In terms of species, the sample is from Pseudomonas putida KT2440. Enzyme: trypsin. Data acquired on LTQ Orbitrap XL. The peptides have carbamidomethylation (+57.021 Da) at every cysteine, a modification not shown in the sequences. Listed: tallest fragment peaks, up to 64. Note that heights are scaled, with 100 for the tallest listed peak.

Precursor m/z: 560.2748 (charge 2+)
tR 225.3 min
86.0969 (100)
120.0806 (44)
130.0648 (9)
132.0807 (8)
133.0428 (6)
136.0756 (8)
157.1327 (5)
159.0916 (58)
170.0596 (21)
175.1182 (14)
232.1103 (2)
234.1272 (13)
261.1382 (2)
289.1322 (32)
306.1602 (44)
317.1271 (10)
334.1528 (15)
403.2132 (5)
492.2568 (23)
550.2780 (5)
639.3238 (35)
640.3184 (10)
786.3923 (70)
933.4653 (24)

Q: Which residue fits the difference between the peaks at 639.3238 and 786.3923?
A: Difference 147.0685, in line with phenylalanine (F) (residue mass 147.0684).

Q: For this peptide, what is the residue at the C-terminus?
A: R = arginine.

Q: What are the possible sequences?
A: WFFFGPYR
Est. probability: 99%
Not ruled out: -

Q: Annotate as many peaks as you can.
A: y1 +R = 175.1182, y4 +GPY = 492.2568, y5 +F = 639.3238, y6 +F = 786.3923, y7 +F = 933.4653, b2 +WF = 334.1528, a2 = 306.1602, imm. F = 120.0806, imm. Y = 136.0756, imm. W = 159.0916